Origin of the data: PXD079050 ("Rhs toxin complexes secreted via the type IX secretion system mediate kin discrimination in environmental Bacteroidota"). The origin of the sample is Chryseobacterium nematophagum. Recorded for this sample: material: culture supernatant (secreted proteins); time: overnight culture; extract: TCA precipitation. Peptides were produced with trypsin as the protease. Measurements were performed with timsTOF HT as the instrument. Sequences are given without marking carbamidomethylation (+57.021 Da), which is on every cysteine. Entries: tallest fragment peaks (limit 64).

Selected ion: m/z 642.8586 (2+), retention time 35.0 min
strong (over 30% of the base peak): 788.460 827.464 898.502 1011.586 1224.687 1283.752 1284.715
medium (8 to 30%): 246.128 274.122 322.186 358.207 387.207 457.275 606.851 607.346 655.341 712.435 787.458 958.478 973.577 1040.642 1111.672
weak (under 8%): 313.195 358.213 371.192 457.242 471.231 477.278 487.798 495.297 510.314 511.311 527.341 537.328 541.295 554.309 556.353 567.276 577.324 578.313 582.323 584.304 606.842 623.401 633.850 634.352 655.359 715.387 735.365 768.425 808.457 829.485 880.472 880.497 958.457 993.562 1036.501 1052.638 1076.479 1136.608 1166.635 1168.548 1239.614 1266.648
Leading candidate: CIIAN(deam)GVVVNPK
Confidence in the match: 99%
Modifications: deamidation on N5
Formula: C56H97N15O17S
Calculated mass: 1283.6908 Da
Error: +9.2 ppm
Backbone bonds with an ion: 7 of 11
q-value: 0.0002
Protein match: Adenylosuccinate synthetase (purA, A0A3M7L9B8)
Location: 66-77
Observed mass: 1283.703 Da
Stretches of unproven order: C1-I2, G6-V7, N10-K12
Fragment assignments: 358.207 is y3, 457.275 is y4, 556.353 is y5, 712.435 is y7, 827.464 is y8, 898.502 is y9, 1011.586 is y10, 274.122 is b2, 387.207 is b3, 246.128 is a2, 633.850 is precursor-H2O^2, 371.192 is int. N(deam)GVV, 634.352 is precursor-H2O^2 M+1